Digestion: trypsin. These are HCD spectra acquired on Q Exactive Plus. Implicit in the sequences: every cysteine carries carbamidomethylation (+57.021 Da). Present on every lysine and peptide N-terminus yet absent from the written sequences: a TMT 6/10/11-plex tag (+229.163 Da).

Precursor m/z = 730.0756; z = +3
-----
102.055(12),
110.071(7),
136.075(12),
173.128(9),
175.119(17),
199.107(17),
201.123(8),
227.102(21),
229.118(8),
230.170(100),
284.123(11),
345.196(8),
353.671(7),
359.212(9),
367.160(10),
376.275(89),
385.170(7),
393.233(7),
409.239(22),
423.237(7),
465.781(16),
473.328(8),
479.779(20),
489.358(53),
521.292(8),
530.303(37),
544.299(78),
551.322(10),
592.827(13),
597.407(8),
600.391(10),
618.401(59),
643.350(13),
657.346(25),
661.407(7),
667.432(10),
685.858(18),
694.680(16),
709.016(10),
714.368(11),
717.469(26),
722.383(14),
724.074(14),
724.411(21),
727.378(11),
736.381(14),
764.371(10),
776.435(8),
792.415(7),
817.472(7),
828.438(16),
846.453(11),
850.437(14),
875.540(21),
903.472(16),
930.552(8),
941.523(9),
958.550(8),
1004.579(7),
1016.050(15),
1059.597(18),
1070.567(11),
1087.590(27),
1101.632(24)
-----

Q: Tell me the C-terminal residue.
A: Lysine, symbol K.

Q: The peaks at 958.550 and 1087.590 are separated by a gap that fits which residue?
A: Gap 129.040: glutamate (E), residue mass 129.043.

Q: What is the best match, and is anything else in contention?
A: ESRGSVLEPEGTVEIK
Match probability: 99%

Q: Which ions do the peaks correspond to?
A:
m/z 376.275: y_1 +K
m/z 489.358: y_2 +I
m/z 618.401: y_3 +E
m/z 717.469: y_4 +V
m/z 875.540: y_6 +GT
m/z 1004.579: y_7 +E
m/z 1101.632: y_8 +P
m/z 551.322: y_8++
m/z 359.212: b_1 +E
m/z 423.237: b_6++
m/z 958.550: b_7 +L
m/z 479.779: b_7++
m/z 1087.590: b_8 +E
m/z 544.299: b_8++
m/z 592.827: b_9++ +P
m/z 657.346: b_10++ +E
m/z 685.858: b_11++ +G
m/z 736.381: b_12++ +T
m/z 850.437: b_14++ +VE
m/z 600.391: y_3-H2O
m/z 828.438: b_6-NH3
m/z 941.523: b_7-NH3
m/z 1070.567: b_8-NH3
m/z 727.378: b_12-H2O++
m/z 930.552: a_7
m/z 1059.597: a_8
m/z 724.074: p-H2O+++
m/z 173.128: internal TV-CO
m/z 199.107: internal EP-CO
m/z 201.123: internal TV
m/z 227.102: internal EP
m/z 229.118: internal VE
m/z 284.123: internal PEG
m/z 385.170: internal PEGT
m/z 102.055: immonium E
m/z 230.170: tag ion
m/z 724.411: p-H2O+++ isotope